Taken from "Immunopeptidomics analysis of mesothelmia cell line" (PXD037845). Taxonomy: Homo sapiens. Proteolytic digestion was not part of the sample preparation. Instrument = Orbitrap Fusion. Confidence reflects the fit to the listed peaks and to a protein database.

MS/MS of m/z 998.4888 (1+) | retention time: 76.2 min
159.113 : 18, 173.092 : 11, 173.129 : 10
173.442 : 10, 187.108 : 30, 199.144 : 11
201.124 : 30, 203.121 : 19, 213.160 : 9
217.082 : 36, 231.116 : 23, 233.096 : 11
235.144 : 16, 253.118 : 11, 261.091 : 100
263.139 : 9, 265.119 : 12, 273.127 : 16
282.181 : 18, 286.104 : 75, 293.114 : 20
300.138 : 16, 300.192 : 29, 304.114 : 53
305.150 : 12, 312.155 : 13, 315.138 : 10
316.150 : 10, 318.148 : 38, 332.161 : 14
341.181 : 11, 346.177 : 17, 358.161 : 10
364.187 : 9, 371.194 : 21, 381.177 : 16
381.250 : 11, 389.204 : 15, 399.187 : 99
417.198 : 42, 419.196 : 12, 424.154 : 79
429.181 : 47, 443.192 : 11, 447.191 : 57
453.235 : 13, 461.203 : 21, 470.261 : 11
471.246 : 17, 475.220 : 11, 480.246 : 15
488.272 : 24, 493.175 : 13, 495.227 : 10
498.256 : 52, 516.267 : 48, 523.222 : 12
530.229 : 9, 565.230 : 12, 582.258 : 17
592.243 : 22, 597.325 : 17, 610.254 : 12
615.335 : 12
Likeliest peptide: SESLVVMAY
Est. probability: 99%
Other candidates: -
Chemical formula: C44H71N9O15S
Monoisotopic mass: 997.4790 Da
Intensity explained: 30%
Protein's organism: Homo sapiens
Order not fixed by the main ion series: S1-E2, A8-Y9
Fragment annotation:
b2 217.082
y2 253.118
internal SLV-H2O 282.181
internal SLV 300.192
b3 304.114
a4 389.204
b4-H2O 399.187
b4 417.198
a5 488.272
b5-H2O 498.256
b5 516.267
b6-H2O 597.325
b6 615.335